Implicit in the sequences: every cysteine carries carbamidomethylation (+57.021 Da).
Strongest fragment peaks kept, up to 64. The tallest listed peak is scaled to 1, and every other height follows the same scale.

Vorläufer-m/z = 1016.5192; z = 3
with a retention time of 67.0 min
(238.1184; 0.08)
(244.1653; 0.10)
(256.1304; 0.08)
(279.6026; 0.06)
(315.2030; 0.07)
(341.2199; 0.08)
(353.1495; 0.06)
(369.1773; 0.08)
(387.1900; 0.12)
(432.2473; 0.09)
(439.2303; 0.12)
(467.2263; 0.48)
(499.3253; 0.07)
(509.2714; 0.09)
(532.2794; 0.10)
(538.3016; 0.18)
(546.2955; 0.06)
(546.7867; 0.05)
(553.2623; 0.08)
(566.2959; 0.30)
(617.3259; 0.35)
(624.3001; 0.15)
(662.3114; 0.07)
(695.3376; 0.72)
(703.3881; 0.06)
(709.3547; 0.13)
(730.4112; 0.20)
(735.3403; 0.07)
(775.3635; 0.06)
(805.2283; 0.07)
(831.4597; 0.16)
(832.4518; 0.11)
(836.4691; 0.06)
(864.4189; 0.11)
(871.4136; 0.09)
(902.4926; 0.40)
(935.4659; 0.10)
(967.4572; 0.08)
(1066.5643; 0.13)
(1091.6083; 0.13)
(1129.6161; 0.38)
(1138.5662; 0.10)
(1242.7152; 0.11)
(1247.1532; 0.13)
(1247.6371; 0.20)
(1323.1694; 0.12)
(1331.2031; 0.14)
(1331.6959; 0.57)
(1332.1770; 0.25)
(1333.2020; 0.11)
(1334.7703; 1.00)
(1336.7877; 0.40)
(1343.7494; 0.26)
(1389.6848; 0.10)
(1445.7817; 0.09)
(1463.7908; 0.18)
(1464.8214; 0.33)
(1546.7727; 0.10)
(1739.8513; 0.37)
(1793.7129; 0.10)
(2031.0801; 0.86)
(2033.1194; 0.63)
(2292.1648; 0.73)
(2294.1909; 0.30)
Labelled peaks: internal PAS-H2O (238.12) | a3 (244.17) | internal PAS (256.13) | internal LNL (341.22) | b4-H2O (369.18) | b4 (387.19) | y4 (432.25) | internal PASIY (532.28) | y5 (546.30) | y6 (617.33) | b7-H2O (624.30) | y7 (730.41) | y8 (831.46) | y9 (902.49) | y11 (1129.62) | y21-NH3++ (1138.57) | y12 (1242.72) | y23++ (1247.15) | y25++ (1331.20) | y13 (1343.75)
Proposed peptide: LASDPASIYVNNESDKTLNLATIANGEVK
Probability correct: 0.90
Modified residues: none
Monoisotopic mass: 3046.5459 Da
Matched intensity: 24%
Bonds covered: 11 of 28
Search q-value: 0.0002
Protein match: Uncharacterized protein (CAALFM_C103510CA, A0A1D8PD11)
Residues: 27-55
Measured neutral mass: 3046.536 Da
Residues the ladder does not order: L1-D4, P5-A6, S7-K16, N19-L20, G26-K29
Probable second peptide in the scan: DLTHVEPPSNIDVILAAPK [z=2] - y3 (315.20) | b4 (467.23) | y5 (499.33) | b5 (566.30) | b6 (695.34) | y13 (1334.77)

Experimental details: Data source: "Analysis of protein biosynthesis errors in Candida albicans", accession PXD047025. The biological material was derived from Candida albicans. Glass-bead lysis, then 12% SDS-PAGE with 8 gel fractions per lane and in-gel tryptic digestion. C18 nanoLC with a 92 min gradient on a Q Exactive, DDA top-10 HCD. Reinjections used exclusion lists of the most abundant peptides. The proteins underwent trypsin digestion. Mass spectrometer: Q Exactive.